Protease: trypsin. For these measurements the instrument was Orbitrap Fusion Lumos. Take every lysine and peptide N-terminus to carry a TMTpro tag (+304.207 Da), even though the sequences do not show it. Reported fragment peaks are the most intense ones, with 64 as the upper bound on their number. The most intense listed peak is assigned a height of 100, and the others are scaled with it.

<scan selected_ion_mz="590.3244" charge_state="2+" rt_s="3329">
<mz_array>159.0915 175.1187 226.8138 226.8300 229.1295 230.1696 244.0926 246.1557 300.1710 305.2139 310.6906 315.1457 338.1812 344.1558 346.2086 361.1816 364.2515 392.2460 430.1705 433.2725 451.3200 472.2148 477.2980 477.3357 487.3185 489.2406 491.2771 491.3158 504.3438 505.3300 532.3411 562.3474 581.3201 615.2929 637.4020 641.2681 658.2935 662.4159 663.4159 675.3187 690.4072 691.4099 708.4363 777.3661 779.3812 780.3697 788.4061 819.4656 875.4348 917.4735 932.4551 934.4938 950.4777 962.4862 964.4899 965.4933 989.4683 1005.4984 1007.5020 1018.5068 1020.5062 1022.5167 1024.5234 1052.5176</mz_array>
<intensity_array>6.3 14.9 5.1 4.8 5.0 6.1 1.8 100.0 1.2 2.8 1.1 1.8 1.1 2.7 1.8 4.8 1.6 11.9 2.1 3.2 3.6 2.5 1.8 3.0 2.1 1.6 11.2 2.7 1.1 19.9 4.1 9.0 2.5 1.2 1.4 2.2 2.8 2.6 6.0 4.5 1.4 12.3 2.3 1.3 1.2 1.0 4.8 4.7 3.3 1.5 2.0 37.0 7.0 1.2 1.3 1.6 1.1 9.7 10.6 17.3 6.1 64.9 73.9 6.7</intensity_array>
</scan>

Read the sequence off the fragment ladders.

A neutral mass of 1178.634 Da follows from the precursor at m/z 590.3244 with charge 2+.

Stepping through the y ions from the C-terminus, beginning from water plus a proton (19.018):
y1 175.1187: +156.1009 = R
y2 246.1557: +71.0370 = A
y3 361.1816: +115.0259 = D
y4 489.2406: +128.0590 = Q
y5 675.3187: +186.0781 = W
y6 788.4061: +113.0874 = L/I
From the last y ion up to MH+: 391.24 = S with the terminal +304.21

b ions read from the N-terminal end; the starting point is a proton (1.007):
b1 392.2460: +391.2387 = S with the terminal +304.21
b2 505.3300: +113.0840 = L/I
b3 691.4099: +186.0799 = W
b4 819.4656: +128.0557 = Q
b5 934.4938: +115.0282 = D
From the last b ion to the whole peptide (MH+, less water): 227.14 = a mass that would fit A + R, or L/I + N, or Q + V

Spectrum assigned to SLWQDAR (calc. 1178.637 Da). Telling L from I takes more than these masses.

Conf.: confident, 99%
Identified fragments: 159.0915 -> Imm-W; 175.1187 -> y1; 229.1295 -> y2-NH3; 244.0926 -> QD internal; 246.1557 -> y2; 300.1710 -> LW internal; 305.2139 -> intact tag; 315.1457 -> WQ internal; 344.1558 -> y3-NH3; 361.1816 -> y3; 364.2515 -> a1; 392.2460 -> b1; 430.1705 -> WQD internal; 472.2148 -> y4-NH3; 477.3357 -> a2; 487.3185 -> b2-H2O; 489.2406 -> y4; 505.3300 -> b2; 581.3201 -> precursor-H2O²⁺; 658.2935 -> y5-NH3; 663.4159 -> a3; 675.3187 -> y5; 691.4099 -> b3; 788.4061 -> y6; 819.4656 -> b4; 917.4735 -> b5-NH3; 934.4938 -> b5